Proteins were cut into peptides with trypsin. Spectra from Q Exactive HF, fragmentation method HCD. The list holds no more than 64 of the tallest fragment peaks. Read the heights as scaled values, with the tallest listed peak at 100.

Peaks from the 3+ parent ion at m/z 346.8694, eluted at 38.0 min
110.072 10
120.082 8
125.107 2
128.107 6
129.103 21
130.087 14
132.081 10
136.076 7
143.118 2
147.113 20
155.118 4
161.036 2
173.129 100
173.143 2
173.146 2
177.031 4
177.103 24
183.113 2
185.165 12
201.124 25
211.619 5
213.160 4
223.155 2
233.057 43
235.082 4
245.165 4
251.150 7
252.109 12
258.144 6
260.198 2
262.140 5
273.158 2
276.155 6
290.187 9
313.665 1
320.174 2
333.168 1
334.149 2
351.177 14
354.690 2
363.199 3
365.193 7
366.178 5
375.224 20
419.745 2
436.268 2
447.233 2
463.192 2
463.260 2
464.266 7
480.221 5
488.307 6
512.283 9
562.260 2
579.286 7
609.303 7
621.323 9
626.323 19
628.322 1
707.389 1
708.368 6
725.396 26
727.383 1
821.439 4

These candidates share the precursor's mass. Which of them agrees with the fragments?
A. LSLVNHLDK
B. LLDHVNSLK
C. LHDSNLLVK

A, peptide LSLVNHLDK. In terms of matched b and y ions, the counts are 11 for A, 3 for B and 4 for C.

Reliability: confident
What each peak is:
ion	m/z
immonium H	110.072
y1-H2O	129.103
y1-NH3	130.087
y1	147.113
a2	173.129
b2-H2O	183.113
internal-LV-CO	185.165
b2	201.124
internal-LV	213.160
internal-HL-CO	223.155
internal-HL	251.150
internal-NH	252.109
y2	262.140
y5^2	313.665
internal-VNH	351.177
y6-NH3^2	354.690
y6^2	363.199
internal-NHL	365.193
internal-HLD	366.178
y3	375.224
y7^2	419.745
y8^2	463.260
internal-LVNH	464.266
internal-NHLD	480.221
y4	512.283
y5-NH3	609.303
y5	626.323
y6-H2O	707.389
y6-NH3	708.368
y6	725.396